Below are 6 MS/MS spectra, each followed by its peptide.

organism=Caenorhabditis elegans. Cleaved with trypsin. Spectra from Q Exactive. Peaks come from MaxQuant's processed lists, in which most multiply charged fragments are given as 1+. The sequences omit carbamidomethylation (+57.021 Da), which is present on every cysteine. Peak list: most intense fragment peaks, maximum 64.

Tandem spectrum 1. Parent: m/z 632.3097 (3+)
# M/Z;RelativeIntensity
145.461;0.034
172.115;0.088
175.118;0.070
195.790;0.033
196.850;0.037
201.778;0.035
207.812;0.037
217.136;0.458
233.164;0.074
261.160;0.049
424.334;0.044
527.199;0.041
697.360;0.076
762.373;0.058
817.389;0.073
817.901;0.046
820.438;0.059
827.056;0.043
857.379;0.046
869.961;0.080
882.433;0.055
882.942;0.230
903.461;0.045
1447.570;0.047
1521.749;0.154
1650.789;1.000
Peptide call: MLEEAFRDQMNELIR - good, 90%
Modified residues: none
Calculated monoisotopic mass: 1893.9077 Da
Matched intensity: 62%
Protein: RNA helicase (ddx-27, Q95XM9)
Taxon: Caenorhabditis elegans
Precursor neutral mass: 1893.907 Da
Stretches of unproven order: E4-D8, Q9-I14
Fragment annotation: 175.118: y1 | 217.136: a2 | 817.389: y13-NH3 2+ | 882.433: y14 2+ | 903.461: y7 | 1521.749: y12 | 1650.789: y13

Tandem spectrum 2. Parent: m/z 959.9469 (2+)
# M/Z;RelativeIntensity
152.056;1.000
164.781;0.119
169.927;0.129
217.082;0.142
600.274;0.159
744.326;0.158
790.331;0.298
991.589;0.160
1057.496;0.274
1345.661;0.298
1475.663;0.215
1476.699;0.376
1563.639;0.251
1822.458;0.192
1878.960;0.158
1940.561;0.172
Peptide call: TDVQMSSLSELQDYFR - good, 90%
Modified residues: none
Calculated monoisotopic mass: 1917.8778 Da
Matched intensity: 19%
Protein: Rho-GAP domain-containing protein (srgp-1, Q19370)
Taxon: Caenorhabditis elegans
Precursor neutral mass: 1917.879 Da
Stretches of unproven order: T1-D2, V3-Q4, M5-L8, S9-Q12, D13-R16
Fragment annotation: 217.082: b2 | 600.274: y4 | 1057.496: y8 | 1475.663: y12

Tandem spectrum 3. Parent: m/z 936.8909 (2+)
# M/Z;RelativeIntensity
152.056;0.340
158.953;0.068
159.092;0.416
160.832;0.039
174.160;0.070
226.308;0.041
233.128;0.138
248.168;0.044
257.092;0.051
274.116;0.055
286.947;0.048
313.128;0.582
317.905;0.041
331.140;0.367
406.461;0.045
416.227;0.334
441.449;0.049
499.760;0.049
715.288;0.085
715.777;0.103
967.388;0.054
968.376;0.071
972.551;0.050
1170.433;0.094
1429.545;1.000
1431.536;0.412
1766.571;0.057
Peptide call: WSGLPYSDCTWEDEK - good, 90%
Modified residues: only the fixed ones
Calculated monoisotopic mass: 1871.7672 Da
Matched intensity: 54%
Protein: Chromodomain-helicase-DNA-binding protein 1 (chd-1, O17909)
Taxon: Caenorhabditis elegans
Precursor neutral mass: 1871.767 Da
Stretches of unproven order: W1-S2, P5-D8, C9-K15
Fragment annotation: 159.092: immonium W | 274.116: b2 | 313.128: b3-H2O | 331.140: b3 | 715.288: y11 2+ | 967.388: y7 | 1429.545: y11

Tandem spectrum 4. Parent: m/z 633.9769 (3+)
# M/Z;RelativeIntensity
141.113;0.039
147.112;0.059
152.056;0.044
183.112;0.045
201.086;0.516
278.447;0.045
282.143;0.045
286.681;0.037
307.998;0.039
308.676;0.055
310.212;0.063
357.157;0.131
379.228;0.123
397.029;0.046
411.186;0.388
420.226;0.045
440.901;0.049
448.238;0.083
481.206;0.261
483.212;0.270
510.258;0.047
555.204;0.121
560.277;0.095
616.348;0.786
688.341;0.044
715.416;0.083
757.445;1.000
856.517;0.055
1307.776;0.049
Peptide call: SDFSSEYLQQVPVCIK - good, 90%
Modified residues: only the fixed ones
Calculated monoisotopic mass: 1898.9084 Da
Matched intensity: 25%
Protein: Laminin-like protein epi-1 (epi-1, Q21313)
Taxon: Caenorhabditis elegans
Precursor neutral mass: 1898.909 Da
Stretches of unproven order: S1-Q10, P12-V13, C14-I15
Fragment annotation: 147.112: y1 | 308.676: y5 2+ | 357.157: PVC internal | 420.226: y3 | 616.348: y5 | 715.416: y6

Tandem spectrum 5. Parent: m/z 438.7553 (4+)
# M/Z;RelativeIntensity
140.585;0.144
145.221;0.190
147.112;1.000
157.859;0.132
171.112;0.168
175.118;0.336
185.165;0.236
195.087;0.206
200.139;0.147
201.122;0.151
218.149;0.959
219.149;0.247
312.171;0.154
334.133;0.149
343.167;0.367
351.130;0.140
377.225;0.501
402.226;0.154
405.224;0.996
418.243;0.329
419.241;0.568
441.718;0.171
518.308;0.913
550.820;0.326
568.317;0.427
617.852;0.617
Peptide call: HGPLLVMRPSYLGIAK - good, 90%
Modified residues: none
Calculated monoisotopic mass: 1750.9916 Da
Matched intensity: 57%
Protein: RRM domain-containing protein (nifk-1, Q22135)
Taxon: Caenorhabditis elegans
Precursor neutral mass: 1750.992 Da
Stretches of unproven order: H1-G2, P3-L4, M7-I14
Fragment annotation: 147.112: y1 | 171.112: LG internal | 195.087: b2 | 200.139: y2-H2O | 201.122: y2-NH3 | 218.149: y2 | 405.224: b4 | 518.308: b5 | 568.317: y10 2+ | 617.852: y11 2+

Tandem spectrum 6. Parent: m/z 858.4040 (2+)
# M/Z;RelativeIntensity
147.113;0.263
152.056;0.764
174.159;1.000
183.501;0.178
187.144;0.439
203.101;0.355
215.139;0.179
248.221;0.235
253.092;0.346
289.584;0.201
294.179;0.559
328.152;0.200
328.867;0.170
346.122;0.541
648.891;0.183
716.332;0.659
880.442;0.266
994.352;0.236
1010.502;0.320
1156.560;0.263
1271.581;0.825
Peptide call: LTTEDFEEQETVFK - good, 90%
Modified residues: none
Calculated monoisotopic mass: 1714.7938 Da
Matched intensity: 41%
Protein: Deoxyribonuclease TATDN3 (B0432.8, P90989)
Taxon: Caenorhabditis elegans
Precursor neutral mass: 1714.793 Da
Stretches of unproven order: L1-T2, T3-E4, F6-E7, E8-V12
Fragment annotation: 147.113: y1 | 187.144: a2 | 215.139: b2 | 294.179: y2 | 346.122: TED internal | 880.442: y7 | 1156.560: y9 | 1271.581: y10